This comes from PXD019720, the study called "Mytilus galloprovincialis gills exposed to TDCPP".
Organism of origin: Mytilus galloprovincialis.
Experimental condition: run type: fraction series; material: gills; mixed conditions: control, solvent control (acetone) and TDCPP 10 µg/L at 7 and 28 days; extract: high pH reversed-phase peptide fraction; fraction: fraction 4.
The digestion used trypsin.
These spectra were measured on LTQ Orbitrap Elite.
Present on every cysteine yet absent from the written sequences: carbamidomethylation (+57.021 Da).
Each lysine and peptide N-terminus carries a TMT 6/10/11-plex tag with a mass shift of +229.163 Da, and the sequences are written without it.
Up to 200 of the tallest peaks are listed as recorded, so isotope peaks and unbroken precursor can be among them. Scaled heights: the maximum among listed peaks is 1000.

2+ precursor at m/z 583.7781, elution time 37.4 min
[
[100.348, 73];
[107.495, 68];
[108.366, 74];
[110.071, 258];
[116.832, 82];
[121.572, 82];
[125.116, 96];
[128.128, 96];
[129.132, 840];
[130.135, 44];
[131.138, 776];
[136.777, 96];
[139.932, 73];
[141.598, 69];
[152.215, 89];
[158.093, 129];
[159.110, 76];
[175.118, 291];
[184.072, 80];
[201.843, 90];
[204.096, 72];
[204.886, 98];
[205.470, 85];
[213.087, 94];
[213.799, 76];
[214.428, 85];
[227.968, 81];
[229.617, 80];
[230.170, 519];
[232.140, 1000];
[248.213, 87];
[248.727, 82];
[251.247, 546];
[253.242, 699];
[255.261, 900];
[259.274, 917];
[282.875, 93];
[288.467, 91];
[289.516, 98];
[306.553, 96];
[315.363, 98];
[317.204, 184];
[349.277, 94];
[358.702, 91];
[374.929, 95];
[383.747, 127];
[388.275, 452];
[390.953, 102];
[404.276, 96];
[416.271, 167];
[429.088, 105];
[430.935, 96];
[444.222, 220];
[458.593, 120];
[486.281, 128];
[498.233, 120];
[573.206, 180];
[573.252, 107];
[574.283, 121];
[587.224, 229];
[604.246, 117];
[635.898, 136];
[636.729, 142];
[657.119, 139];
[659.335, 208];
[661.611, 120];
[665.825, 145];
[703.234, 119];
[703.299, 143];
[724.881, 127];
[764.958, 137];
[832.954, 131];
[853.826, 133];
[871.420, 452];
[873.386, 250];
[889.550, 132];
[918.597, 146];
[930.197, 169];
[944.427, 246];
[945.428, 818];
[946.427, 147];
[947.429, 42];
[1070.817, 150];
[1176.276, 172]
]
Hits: {"SVM(ox)CPDGR": "confident, 99%"}
PTMs: oxidation on M3; Molecular formula: C43[13C]4H80N13[15N]O16S2; Calculated mass: 1165.5423 Da; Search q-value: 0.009; Precursor neutral mass: 1165.542 Da; Order not shown by the fragments: P5-D6
Labelled peaks: reporter (128.128), reporter (129.132), reporter (130.135), reporter (131.138), y1-NH3 (158.093), y1 (175.118), whole tag (230.170), y2 (232.140), b1 (317.204), a2 (388.275), b2 (416.271), y4 (444.222), y5-NH3 (587.224), y5 (604.246), b4-CH4SO (659.335), b6-CH4SO (871.420)